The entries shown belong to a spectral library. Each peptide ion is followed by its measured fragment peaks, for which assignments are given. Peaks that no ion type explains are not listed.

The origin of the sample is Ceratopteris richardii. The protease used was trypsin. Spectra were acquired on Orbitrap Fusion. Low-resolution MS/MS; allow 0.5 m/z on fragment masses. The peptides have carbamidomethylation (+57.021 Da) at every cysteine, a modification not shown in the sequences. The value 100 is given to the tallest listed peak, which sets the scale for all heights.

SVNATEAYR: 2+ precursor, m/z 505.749
158.98=8% a2
300.95=14% b3
338.13=11% y2
371.98=14% b4
403.66=18% y7-H2O++
412.72=30% y7++
462.21=5% y8++
473.08=6% b5
496.75=100% precursor-H2O++
538.10=11% y4
602.23=4% b6
639.13=25% y5
673.16=11% b7
710.20=21% y6
711.10=5% y6 isotope
824.20=86% y7
825.21=35% y7 isotope
ID confidence: 99%